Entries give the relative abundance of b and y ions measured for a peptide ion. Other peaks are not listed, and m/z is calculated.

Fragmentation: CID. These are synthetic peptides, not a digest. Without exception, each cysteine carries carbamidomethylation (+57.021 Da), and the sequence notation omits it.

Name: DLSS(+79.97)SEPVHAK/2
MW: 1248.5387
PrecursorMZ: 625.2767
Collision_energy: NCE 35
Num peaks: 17
218.150 3 y2
229.118 6 b2
276.169 1 y5²⁺
316.150 7 b3
355.209 6 y3
454.277 8 y4
483.149 1 b4
511.221 22 y9²⁺
551.330 22 y5
552.224 4 b10²⁺
567.763 100 y10²⁺
680.373 5 y6
895.344 2 b8
934.403 5 y8
1021.435 7 y9
1032.403 3 b9
1103.441 2 b10

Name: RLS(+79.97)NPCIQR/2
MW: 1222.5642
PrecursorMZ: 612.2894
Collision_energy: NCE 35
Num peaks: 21
175.119 8 y1
270.192 34 b2
276.121 18 b4²⁺
288.650 2 y4²⁺
303.178 7 y2
324.647 1 b5²⁺
337.176 20 y5²⁺
404.662 2 b6²⁺
416.262 13 y3
437.191 2 b3
477.697 1 y7²⁺
534.239 12 y8²⁺
551.234 19 b4
576.292 17 y4
673.345 100 y5
787.388 82 y6
808.317 6 b6
921.401 14 b7
954.386 35 y7
1049.460 18 b8
1067.470 6 y8

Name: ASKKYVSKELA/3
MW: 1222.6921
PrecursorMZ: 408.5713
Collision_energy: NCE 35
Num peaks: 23
159.076 8 b2
203.139 6 y2
274.158 6 y5²⁺
287.171 5 b3
289.668 18 b5²⁺
323.692 11 y6²⁺
332.182 8 y3
339.203 31 b6²⁺
415.266 11 b4
446.766 27 b8²⁺
460.277 15 y4
469.271 44 y8²⁺
511.287 31 b9²⁺
533.319 49 y9²⁺
547.309 100 y5
567.830 79 b10²⁺
576.835 55 y10²⁺
578.330 15 b5
646.377 15 y6
677.398 5 b6
764.430 2 b7
809.440 6 y7
937.535 4 y8

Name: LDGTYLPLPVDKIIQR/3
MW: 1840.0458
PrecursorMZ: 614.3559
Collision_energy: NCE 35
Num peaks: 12
229.118 7 b2
286.140 1 b3
387.187 5 b4
484.798 3 y8²⁺
550.251 5 b5
589.866 42 y10²⁺
646.408 29 y11²⁺
663.335 6 b6
727.940 100 y12²⁺
778.464 9 y13²⁺
806.975 83 y14²⁺
864.488 18 y15²⁺

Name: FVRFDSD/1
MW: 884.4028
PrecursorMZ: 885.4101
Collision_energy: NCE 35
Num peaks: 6
403.245 9 b3
550.314 4 b4
639.273 2 y5
665.341 100 b5
738.342 1 y6
752.373 18 b6

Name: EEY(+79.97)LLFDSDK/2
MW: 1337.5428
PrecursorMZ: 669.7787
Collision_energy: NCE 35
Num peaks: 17
262.140 4 y2
349.172 17 y3
362.679 2 y6²⁺
464.199 60 y4
502.122 1 b3
540.736 7 y8²⁺
605.257 10 y9²⁺
611.267 100 y5
615.206 6 b4
724.351 38 y6
728.290 6 b5
837.435 13 y7
875.359 3 b6
1077.418 3 b8
1080.465 7 y8
1192.445 4 b9
1209.508 2 y9

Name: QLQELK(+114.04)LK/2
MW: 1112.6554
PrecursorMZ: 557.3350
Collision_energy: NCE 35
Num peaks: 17
242.150 20 b2
260.197 36 y2
370.208 9 b3
372.734 30 y5²⁺
427.740 34 b6²⁺
436.764 19 y6²⁺
484.282 9 b7²⁺
493.306 13 y7²⁺
499.251 76 b4
502.335 100 y3
612.335 26 b5
615.419 68 y4
744.461 60 y5
854.473 11 b6
872.520 55 y6
967.557 13 b7
985.604 4 y7

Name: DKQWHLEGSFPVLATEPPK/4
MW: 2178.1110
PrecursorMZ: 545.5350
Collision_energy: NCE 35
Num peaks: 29
244.166 2 y2
286.158 1 y5²⁺
313.156 3 b7³⁺
321.676 4 y6²⁺
341.218 9 y3
378.219 13 y7²⁺
442.547 42 b11³⁺
469.230 1 b7²⁺
470.261 4 y4
475.570 12 b12³⁺
476.279 8 y9²⁺
497.741 1 b8²⁺
513.265 49 b13³⁺
536.944 25 b14³⁺
570.626 4 b15³⁺
571.309 22 y5
613.641 4 b16³⁺
614.791 68 b10²⁺
642.346 24 y6
646.004 4 y17³⁺
663.317 13 b11²⁺
678.342 2 b18³⁺
686.361 2 y13²⁺
688.702 2 y18³⁺
695.326 1 b5
712.852 100 b12²⁺
755.430 24 y7
769.394 20 b13²⁺
804.912 4 b14²⁺

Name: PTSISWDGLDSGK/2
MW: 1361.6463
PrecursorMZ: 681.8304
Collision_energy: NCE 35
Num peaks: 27
199.108 5 b2
286.140 8 b3
288.653 1 y6²⁺
291.166 15 y3
399.224 10 b4
406.193 11 y4
439.206 1 y8²⁺
482.722 1 y9²⁺
486.256 6 b5
519.277 3 y5
539.264 3 y10²⁺
576.299 40 y6
582.780 4 y11²⁺
633.304 8 y12²⁺
672.335 28 b6
691.326 21 y7
787.362 19 b7
844.384 2 b8
877.405 44 y8
957.468 4 b9
964.437 100 y9
1072.495 12 b10
1077.521 15 y10
1159.527 1 b11
1164.553 49 y11
1216.548 1 b12
1265.601 11 y12

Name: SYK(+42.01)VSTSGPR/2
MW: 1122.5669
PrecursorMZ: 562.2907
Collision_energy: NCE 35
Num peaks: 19
175.119 2 y1
251.103 5 b2
272.172 15 y2
329.193 33 y3
398.198 13 b7²⁺
416.225 25 y4
421.208 72 b3
437.243 76 y8²⁺
475.235 2 b9²⁺
517.273 17 y5
518.775 5 y9²⁺
520.277 53 b4
604.305 100 y6
607.309 9 b5
703.373 94 y7
708.356 5 b6
795.388 11 b7
852.410 9 b8
873.479 32 y8

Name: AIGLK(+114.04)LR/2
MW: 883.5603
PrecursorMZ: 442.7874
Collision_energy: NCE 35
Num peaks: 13
175.119 4 y1
185.128 18 b2
242.150 11 b3
288.203 12 y2
322.216 5 y4²⁺
350.727 69 y5²⁺
355.234 7 b4
407.269 12 y6²⁺
530.341 40 y3
597.372 6 b5
643.425 7 y4
700.446 100 y5
710.456 5 b6

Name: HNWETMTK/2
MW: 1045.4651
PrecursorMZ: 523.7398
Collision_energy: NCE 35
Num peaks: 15
248.160 14 y2
252.109 40 b2
379.201 6 y3
398.189 2 y6²⁺
438.188 9 b3
450.687 4 b7²⁺
455.210 3 y7²⁺
480.249 29 y4
567.231 18 b4
609.291 18 y5
668.279 9 b5
795.371 97 y6
799.319 18 b6
900.367 14 b7
909.413 100 y7

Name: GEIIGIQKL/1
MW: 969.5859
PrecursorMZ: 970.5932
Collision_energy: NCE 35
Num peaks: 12
300.155 15 b3
388.255 34 y3
413.239 20 b4
470.261 53 b5
501.340 15 y4
558.361 100 y5
583.345 88 b6
671.445 87 y6
711.404 71 b7
784.529 94 y7
839.499 33 b8
913.572 2 y8